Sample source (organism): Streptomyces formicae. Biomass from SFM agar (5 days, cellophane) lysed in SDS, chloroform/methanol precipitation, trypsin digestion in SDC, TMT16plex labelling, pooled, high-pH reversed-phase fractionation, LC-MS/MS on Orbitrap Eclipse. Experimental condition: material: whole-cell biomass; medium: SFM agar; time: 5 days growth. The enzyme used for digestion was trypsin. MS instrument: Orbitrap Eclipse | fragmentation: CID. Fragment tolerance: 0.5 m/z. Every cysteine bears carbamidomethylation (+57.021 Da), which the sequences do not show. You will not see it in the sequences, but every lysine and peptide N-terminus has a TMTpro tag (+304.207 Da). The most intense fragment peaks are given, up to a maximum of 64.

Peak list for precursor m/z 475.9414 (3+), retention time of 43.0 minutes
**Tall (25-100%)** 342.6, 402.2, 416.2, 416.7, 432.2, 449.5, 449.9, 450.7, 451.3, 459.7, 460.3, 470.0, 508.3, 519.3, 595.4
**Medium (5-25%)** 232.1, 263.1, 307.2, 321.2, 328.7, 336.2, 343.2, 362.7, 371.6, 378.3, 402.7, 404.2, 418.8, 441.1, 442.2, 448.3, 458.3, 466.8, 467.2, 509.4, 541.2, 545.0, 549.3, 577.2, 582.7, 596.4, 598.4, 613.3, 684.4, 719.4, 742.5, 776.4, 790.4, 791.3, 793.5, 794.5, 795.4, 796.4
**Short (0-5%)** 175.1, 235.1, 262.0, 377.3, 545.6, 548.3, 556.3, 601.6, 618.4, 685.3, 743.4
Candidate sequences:
1. HGGGAFSGK (0.99)
Mass error: +0.2 ppm | Explained intensity: 46% | Backbone bonds with an ion: 6 of 8 | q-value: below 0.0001 | Protein: S-adenosylmethionine synthase (metK, A0ABY3WMX8) | Residues: 280-288 | Organism: Streptomyces formicae | Neutral mass: 1424.802 Da | Residues whose order the peaks leave open: H1-G3
Peak annotations:
  307.2 b4++
  342.6 b5++
  362.7 y4-H2O++
  371.6 y4++
  416.2 b6++
  451.3 y1
  459.7 b7++
  470.0 parent-H2O+++
  508.3 y2
  509.4 y2 M+1
  556.3 b3
  595.4 y3
  596.4 y3 M+1
  613.3 b4
  684.4 b5
  685.3 b5 M+1
  742.5 y4
  743.4 y4 M+1